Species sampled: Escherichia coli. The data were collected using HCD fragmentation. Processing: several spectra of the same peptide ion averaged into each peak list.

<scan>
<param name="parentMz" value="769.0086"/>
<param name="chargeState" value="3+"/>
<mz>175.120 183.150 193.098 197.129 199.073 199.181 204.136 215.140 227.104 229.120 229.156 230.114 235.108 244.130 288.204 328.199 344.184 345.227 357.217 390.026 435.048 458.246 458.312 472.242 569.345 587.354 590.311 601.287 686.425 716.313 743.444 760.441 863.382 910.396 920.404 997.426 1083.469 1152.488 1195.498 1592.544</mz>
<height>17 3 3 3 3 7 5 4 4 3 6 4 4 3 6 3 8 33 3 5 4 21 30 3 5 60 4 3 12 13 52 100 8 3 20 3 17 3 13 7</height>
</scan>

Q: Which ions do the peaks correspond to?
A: 587.354 = y5 | 743.444 = y7 | 345.227 = y3 | 458.312 = y4 | 920.404 = b8 | 1083.469 = b9 | 175.120 = y1 | 716.313 = b6 | 686.425 = y6 | 863.382 = b7 | 288.204 = y2 | 569.345 = y5-H2O | 472.242 = b4 | 601.287 = b5 | 229.120 = int(VE) | 328.199 = y3-NH3 | 357.217 = b3

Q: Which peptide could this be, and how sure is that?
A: KVEDEDFGYCESC[Carbamidomethyl]GVEIGIR (almost certain, 99%)

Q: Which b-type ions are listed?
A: b3, b4, b5, b6, b7, b8 and b9.

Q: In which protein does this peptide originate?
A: RNA polymerase-binding transcription factor DksA (dksA, P0ABS1), residues 105 to 124.

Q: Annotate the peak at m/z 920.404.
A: The signal at m/z 920.404 is annotated b8: the first 8 residues (KVEDEDFG), charge 1+.